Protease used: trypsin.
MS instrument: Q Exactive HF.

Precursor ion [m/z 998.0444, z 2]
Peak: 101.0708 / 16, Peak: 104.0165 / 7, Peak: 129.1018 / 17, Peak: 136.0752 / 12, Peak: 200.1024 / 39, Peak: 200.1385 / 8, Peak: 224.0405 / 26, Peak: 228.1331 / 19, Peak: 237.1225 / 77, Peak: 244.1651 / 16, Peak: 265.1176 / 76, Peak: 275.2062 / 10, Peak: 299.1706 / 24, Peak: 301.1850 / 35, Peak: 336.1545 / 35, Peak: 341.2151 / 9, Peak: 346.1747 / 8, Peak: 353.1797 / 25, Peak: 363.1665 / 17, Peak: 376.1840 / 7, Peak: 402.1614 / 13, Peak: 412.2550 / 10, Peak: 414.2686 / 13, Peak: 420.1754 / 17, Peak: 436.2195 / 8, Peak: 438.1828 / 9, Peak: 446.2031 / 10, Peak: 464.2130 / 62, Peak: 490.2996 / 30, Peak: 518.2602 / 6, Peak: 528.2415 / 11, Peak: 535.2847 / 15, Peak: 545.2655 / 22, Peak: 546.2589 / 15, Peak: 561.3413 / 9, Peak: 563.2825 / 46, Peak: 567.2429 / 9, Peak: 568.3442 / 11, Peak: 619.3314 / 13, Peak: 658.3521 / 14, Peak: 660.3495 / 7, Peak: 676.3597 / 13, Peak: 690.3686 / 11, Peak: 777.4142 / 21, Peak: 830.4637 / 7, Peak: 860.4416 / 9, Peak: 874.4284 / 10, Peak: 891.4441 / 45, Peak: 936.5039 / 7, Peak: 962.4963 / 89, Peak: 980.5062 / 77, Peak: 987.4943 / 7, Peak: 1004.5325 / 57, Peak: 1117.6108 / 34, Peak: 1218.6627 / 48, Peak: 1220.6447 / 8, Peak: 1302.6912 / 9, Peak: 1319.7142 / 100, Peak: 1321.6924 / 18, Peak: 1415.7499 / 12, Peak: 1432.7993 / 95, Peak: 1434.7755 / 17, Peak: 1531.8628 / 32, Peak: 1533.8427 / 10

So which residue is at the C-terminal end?
K (lysine).

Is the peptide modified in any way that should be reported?
None to report.

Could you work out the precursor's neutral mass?
In daltons, 1994.074, from (m/z − 1.00728) × 2.

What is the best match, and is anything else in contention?
TYAQVITTLINSAESQKK
ID confidence: firm, 99%

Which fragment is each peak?
Imm-Q at 101.0708; y1-H2O at 129.1018; Imm-Y at 136.0752; internal AQ at 200.1024; internal QV-CO at 200.1385; internal QV at 228.1331; a2 at 237.1225; b2 at 265.1176; y2 at 275.2062; internal AQV at 299.1706; b3 at 336.1545; internal QVI at 341.2151; internal YAQ at 363.1665; internal NSAE at 402.1614; internal AQVI at 412.2550; a4 at 436.2195; b4-H2O at 446.2031; b4 at 464.2130; y4 at 490.2996; a5 at 535.2847; b5-H2O at 545.2655; b5-NH3 at 546.2589; b5 at 563.2825; y5 at 619.3314; b6-H2O at 658.3521; y12^2 at 660.3495; b6 at 676.3597; y6 at 690.3686; b7 at 777.4142; y15^2 at 830.4637; b8-H2O at 860.4416; y8-NH3 at 874.4284; y8 at 891.4441; y9-NH3 at 987.4943; y9 at 1004.5325; y10 at 1117.6108; b11 at 1218.6627; y12-NH3 at 1302.6912; y12 at 1319.7142; y13-NH3 at 1415.7499; y13 at 1432.7993; y14 at 1531.8628

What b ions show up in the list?
b2, b3, b4, b5, b6, b7 and b11.

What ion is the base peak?
m/z 1319.7142 corresponds to y12, i.e. the last 12 residues (TTLINSAESQKK), charge 1+.

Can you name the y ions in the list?
y2, y4, y5, y6, y8, y9, y10, y12, y13, y14 and y15.